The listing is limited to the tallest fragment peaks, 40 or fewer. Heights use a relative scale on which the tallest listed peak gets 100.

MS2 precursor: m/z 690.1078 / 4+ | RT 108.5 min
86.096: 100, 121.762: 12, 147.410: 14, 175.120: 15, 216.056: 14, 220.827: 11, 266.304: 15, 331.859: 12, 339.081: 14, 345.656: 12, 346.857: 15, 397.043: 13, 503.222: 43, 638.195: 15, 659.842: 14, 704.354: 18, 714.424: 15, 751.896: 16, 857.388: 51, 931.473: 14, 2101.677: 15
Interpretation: [iTRAQ4plex]-DQDWPALAVDLAHHLQVSEDVVR [probable, 90%]
Chemical formula: C119[13C]3H189N34[15N]O38
Calculated mass: 2756.4004 Da
Explained intensity: 60%
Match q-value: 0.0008
Neutral mass: 2756.402 Da
Interpreted peaks: Imm-L/I 86.10 | b6 857.39 | b3 503.22 | y6 704.35 | y13^2 751.90 | y1 175.12 | y11^2 659.84 | y8 931.47

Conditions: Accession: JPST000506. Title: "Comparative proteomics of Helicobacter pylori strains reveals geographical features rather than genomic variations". Recorded for this sample: organism: Helicobacter pylori. Protease: trypsin.